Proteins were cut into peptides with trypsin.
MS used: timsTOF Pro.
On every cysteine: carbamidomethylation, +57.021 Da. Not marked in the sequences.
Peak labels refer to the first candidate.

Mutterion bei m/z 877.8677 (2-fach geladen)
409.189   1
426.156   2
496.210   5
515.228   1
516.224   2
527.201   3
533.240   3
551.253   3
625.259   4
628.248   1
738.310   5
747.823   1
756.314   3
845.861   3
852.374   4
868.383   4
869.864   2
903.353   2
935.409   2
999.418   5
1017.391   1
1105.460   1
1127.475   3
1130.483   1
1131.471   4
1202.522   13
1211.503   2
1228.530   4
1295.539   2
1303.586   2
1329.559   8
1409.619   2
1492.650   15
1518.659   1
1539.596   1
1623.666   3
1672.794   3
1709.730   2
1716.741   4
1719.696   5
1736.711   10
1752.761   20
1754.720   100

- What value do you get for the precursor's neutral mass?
  1753.721 Da, where the mass equals 2 times (m/z − 1.00728).

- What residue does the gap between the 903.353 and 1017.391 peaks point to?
  Observed 114.038, residue mass 114.043, matched to asparagine (N).

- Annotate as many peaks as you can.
  496.210 y4; 625.259 y5; 852.374 y7; 999.418 y8; 1127.475 y9; 1228.530 y10; 1329.559 y11; 1492.650 y12; 1623.666 y13; 426.156 b3; 527.201 b4; 628.248 b5; 756.314 b6; 903.353 b7; 1017.391 b8; 1130.483 b9; 1211.503 y10-NH3; 738.310 y12-NH3(2+); 845.861 precursor-CH4SO(2+); 1754.720 precursor

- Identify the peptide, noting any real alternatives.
  MMYTTQM(+15.99)NIESDM(+15.99)K
ID confidence: confident
Other possibilities: none